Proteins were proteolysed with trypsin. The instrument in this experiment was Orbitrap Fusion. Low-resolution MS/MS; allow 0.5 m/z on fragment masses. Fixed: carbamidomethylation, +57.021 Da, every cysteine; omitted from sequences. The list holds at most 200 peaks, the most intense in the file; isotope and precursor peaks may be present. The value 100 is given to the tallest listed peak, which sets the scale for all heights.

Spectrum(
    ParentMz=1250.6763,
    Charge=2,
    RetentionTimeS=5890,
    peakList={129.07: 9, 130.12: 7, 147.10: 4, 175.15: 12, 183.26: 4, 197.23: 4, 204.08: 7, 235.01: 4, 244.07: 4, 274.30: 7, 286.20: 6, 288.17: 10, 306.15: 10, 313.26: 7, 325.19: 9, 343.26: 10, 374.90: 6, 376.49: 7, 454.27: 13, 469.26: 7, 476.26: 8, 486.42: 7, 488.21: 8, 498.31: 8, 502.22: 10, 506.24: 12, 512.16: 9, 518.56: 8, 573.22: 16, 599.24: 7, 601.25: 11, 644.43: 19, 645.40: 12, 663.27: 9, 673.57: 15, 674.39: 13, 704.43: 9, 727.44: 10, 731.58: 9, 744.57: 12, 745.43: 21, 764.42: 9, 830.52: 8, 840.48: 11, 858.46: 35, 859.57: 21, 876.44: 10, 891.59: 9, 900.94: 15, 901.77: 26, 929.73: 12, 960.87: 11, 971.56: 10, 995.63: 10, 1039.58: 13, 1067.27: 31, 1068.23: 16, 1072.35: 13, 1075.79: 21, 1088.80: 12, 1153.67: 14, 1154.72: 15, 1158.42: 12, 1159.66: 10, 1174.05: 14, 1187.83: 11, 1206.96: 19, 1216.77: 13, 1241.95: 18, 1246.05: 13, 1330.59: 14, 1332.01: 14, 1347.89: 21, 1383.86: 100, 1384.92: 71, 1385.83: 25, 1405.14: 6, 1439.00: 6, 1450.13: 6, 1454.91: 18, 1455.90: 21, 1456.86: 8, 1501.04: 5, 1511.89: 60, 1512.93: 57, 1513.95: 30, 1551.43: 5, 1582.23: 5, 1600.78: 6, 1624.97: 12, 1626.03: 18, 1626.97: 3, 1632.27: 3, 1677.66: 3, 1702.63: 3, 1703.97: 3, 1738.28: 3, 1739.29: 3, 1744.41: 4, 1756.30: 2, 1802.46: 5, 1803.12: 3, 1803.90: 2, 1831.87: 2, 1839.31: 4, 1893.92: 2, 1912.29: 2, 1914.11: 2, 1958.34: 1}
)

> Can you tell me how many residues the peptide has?
24 residues in total.

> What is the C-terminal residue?
Arginine, symbol R.

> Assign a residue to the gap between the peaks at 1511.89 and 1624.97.
Taking the difference yields 113.08, in agreement with leucine or isoleucine (L/I), residue mass 113.08.

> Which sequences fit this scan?
SFAVADATLLGAPVESLTLNQQVR
Confidence: almost certain, 99%

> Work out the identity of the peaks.
- y1, 175.15
- y2, 274.30
- b3-18, 288.17
- b3, 306.15
- b5, 476.26
- y5, 644.43
- b8-18, 745.43
- y7-18, 840.48
- y7 or b9-18, 858.46
- b9, 876.44
- b10-18 or y8, 971.56
- y10, 1187.83
- precursor-18^2, 1241.95
- y12, 1383.86
- y12 13C, 1384.92
- y13, 1454.91
- y14, 1511.89
- y14 13C, 1512.93
- y15, 1624.97

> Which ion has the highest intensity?
m/z 1383.86 is assigned as y12, that is, the last 12 residues (PVESLTLNQQVR), charge 1+.

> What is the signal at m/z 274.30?
That peak, m/z 274.30, is y2: the last 2 residues (VR), charge 1+.

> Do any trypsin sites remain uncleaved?
Missed cleavages: none.